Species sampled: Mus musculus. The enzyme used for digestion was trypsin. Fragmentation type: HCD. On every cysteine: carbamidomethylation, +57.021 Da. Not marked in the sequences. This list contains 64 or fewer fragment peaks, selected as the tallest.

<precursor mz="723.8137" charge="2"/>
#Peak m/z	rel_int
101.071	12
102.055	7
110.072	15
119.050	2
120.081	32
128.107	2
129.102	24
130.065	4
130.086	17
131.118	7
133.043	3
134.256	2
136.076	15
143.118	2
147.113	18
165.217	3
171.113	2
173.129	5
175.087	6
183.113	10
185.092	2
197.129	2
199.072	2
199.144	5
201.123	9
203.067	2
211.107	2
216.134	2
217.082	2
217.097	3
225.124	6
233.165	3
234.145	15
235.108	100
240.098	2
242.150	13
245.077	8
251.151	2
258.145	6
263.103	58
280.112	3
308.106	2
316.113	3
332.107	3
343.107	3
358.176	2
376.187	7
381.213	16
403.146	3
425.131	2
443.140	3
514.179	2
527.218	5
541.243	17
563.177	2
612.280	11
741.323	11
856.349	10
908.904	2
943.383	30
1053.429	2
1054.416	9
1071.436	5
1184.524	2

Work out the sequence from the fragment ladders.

The precursor at m/z 723.8137, charge 2+, has a neutral mass of 1445.613 Da.

y ladder, read from the C-terminal end, beginning with water plus a proton (19.018):
y1 147.113: +128.095 = K
y2 234.145: +87.032 = S
y3 381.213: +147.068 = F
y4 541.243: +160.030 = C(+57.02)
y5 612.280: +71.037 = A
y6 741.323: +129.043 = E
y7 856.349: +115.026 = D
y8 943.383: +87.034 = S
y9 1071.436: +128.053 = Q
y10 1184.524: +113.088 = L/I
Final y -> MH+: 262.10 = a gap that fits D + F, or M + M (order open)

b-ion ladder, read starting at the N-terminus, from a single proton (1.007):
b2 263.103: +262.096 = a gap that fits D + F, or M + M (order open)
b3 376.187: +113.084 = L/I

Sequence with mass gaps: <262.096>LQSDEACFSK. L stands for leucine or isoleucine, which have the same mass.

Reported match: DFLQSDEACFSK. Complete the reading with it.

262.096: DF, 262.095 by calculation
Whole peptide: calculated 1445.613 Da, measured 1445.613.

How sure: confident, 99%
Marked peaks: immonium Q at 101.071; immonium E at 102.055; immonium F at 120.081; y1-18 at 129.102; y1-17 at 130.086; immonium C(cam) at 133.043; y1 at 147.113; SD internal at 203.067; y2-18 at 216.134; DE-28 internal at 217.082; y2 at 234.145; a2 at 235.108; LQ internal at 242.150; DE internal at 245.077; b2 at 263.103; CF-28 internal at 280.112; CF internal at 308.106; DEA internal at 316.113; SDE internal at 332.107; b3-18 at 358.176; b3 at 376.187; y3 at 381.213; SDEA internal at 403.146; y9-18^2 at 527.218; y4 at 541.243; y5 at 612.280; y6 at 741.323; y7 at 856.349; y8 at 943.383; y9-18 at 1053.429; y9-17 at 1054.416; y9 at 1071.436; y10 at 1184.524